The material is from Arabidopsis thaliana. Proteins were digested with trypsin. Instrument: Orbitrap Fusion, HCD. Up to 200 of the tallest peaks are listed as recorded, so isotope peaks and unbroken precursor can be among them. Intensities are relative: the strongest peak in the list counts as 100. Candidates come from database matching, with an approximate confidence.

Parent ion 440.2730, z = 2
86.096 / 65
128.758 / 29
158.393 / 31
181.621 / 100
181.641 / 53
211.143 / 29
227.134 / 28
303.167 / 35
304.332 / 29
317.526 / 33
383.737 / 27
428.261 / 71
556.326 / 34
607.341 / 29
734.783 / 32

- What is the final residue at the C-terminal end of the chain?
  Arginine (R).

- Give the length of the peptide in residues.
  The peptide has 8 residues.

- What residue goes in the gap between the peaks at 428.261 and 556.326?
  The two peaks differ by 128.065; this matches glutamine (Q), residue mass 128.059.

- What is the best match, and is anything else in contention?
  LPLQPVGR (near certain)

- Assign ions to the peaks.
  428.261 = y4, 556.326 = y5, 383.737 = y7++, 211.143 = b2, 86.096 = L/I immonium

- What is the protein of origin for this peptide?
  Catalase-2 (CAT2, P25819), residues 298 to 305; the same sequence is also encoded elsewhere (other genes: 9).

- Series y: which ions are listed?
  y4, y5 and y7.